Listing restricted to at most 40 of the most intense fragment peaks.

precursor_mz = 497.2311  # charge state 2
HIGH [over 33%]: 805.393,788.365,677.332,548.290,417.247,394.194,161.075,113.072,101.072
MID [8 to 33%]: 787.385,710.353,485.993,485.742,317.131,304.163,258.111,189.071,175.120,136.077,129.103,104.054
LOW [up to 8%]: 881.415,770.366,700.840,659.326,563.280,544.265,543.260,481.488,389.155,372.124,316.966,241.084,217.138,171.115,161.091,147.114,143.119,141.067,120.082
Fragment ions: immonium Q (101.072) | immonium M (104.054) | a2 (161.075) | y1 (175.120) | b2 (189.071) | internal-QE (258.111) | y2 (304.163) | b3 (317.131) | y6-H2O^2 (394.194) | y3 (417.247) | y4 (548.290) | y5-H2O (659.326) | y5 (677.332) | y6-H2O (787.385) | y6-NH3 (788.365) | y6 (805.393)
Best hit: GMQEMIER (almost certain, 99%)
Calculated monoisotopic mass: 992.4419 Da
Backbone bonds with an ion: 6 of 7
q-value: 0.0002
Protein match: Methyl-accepting chemotaxis protein (C3Y92_08820, A0A4P6HJM6)
Position in protein: 394-401
Order taken from the database: G1-M2

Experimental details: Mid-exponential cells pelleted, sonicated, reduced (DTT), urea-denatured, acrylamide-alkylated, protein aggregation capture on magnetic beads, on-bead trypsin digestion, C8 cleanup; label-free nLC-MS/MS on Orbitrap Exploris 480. Experimental condition: material: cells; genotype: wild type; treatment: electron donor: ethanol; dose: 20 mM; medium: sulfate basal medium with cobalt and vitamin B12; time: mid-exponential phase. Digestion enzyme: trypsin. Fragmentation: HCD; instrument: Orbitrap Exploris 480.